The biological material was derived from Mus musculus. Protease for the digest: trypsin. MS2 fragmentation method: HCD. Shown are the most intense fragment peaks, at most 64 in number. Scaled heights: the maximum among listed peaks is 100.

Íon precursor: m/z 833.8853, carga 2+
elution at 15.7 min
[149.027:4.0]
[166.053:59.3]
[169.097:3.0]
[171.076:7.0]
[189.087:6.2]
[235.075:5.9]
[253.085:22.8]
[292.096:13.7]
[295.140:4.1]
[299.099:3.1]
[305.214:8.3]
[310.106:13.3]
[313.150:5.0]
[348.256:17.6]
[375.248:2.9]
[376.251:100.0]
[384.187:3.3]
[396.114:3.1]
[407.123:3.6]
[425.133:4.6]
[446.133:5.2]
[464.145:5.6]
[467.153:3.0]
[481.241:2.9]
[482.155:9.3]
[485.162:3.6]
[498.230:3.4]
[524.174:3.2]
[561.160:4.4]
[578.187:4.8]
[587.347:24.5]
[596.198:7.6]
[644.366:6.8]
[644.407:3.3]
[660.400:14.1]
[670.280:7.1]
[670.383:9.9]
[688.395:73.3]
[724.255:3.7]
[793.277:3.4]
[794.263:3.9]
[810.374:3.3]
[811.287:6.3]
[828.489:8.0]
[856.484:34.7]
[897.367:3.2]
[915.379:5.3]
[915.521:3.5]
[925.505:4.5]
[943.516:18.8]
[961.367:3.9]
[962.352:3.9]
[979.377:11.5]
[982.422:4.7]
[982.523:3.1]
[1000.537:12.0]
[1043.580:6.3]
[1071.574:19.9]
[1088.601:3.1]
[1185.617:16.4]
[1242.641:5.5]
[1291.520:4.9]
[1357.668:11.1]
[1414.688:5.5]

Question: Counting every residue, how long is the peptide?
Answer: A total of 15 residues.

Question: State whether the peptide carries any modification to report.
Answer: Yes, the peptide is modified: a TMTpro tag on the N-terminus and oxidation on M15.

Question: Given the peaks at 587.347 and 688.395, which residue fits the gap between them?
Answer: Gap of 101.048 observed, consistent with residue mass 101.048 for threonine (T).

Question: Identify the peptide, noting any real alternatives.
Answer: [TMTpro]-APNTPASGANGDGSM[Oxidation]
Assignment confidence: confident

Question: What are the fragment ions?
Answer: 166.053 is y1; 169.097 is internal-PA; 189.087 is y2-CH4SO; 235.075 is y2-H2O; 253.085 is y2; 292.096 is y3-H2O; 295.140 is internal-PNT-H2O; 305.214 is whole tag; 310.106 is y3; 313.150 is internal-PNT; 348.256 is a1; 376.251 is b1; 384.187 is internal-NTPA; 407.123 is y4-H2O; 425.133 is y4; 464.145 is y5-H2O; 481.241 is internal-PNTPA; 482.155 is y5; 498.230 is internal-PASGAN; 578.187 is y6-H2O; 587.347 is b3; 596.198 is y6; 660.400 is a4; 670.383 is b4-H2O; 688.395 is b4; 724.255 is y8; 793.277 is y9-H2O; 794.263 is y9-NH3; 811.287 is y9; 828.489 is a6; 856.484 is b6; 915.379 is y11-CH4SO; 915.521 is a7; 925.505 is b7-H2O; 943.516 is b7; 961.367 is y11-H2O; 962.352 is y11-NH3; 979.377 is y11; 982.523 is b8-H2O; 1000.537 is b8; 1043.580 is a9; 1071.574 is b9; 1185.617 is b10; 1242.641 is b11; 1291.520 is y14; 1357.668 is b12; 1414.688 is b13

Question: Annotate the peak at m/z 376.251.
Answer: The ion at m/z 376.251 is b1, corresponding to the first residue (A), charge 1+.

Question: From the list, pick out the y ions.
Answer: y1, y2, y3, y4, y5, y6, y8, y9, y11 and y14.

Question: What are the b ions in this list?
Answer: b1, b3, b4, b6, b7, b8, b9, b10, b11, b12 and b13.

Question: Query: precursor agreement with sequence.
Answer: With a calculated m/z of 833.8867, the error comes to -1.7 ppm.